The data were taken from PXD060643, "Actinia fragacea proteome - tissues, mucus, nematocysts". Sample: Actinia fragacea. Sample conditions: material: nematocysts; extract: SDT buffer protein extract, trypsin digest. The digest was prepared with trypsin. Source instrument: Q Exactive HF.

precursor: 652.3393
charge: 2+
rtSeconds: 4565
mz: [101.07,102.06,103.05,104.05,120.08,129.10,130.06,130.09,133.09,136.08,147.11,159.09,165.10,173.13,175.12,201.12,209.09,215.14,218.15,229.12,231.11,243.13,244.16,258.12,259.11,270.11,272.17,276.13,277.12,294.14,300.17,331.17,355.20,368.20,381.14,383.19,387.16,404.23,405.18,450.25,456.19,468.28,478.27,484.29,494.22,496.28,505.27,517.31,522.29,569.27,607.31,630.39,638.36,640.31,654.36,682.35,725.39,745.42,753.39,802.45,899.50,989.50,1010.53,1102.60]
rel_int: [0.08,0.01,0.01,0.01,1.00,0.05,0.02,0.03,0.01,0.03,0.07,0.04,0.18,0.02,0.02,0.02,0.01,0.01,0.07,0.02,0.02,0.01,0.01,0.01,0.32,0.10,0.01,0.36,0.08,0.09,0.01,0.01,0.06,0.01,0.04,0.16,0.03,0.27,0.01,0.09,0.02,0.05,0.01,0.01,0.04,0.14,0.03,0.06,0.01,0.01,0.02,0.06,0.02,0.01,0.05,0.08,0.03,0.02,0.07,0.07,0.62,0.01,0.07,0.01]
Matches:
#1 (+42.01)-SFQPGDLIWAK: 0.99
Molecular formula: C62H90N14O17
Monoisotopic mass: 1302.6608 Da
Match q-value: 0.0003
Measured neutral mass: 1302.664 Da
Residues the ladder does not order: S1-F2
Peak labels: 147.11: y1; 218.15: y2; 404.23: y3; 517.31: y4; 630.39: y5; 745.42: y6; 802.45: y7; 899.50: y8; 450.25: y8++; 277.12: b2; 405.18: b3; 129.10: y1-H2O; 130.09: y1-NH3; 201.12: y2-NH3; 1010.53: y9-NH3; 505.27: y9-H2O++; 259.11: b2-H2O; 387.16: b3-H2O; 102.06: a1; 229.12: int(DL); 258.12: int(WA); 270.11: int(PGD); 272.17: int(IW-CO); 276.13: int(FQ); 300.17: int(IW); 383.19: int(PGDL); 484.29: int(LIWA); 496.28: int(PGDLI); 682.35: int(PGDLIW); 101.07: immonium Q; 120.08: immonium F; 159.09: immonium W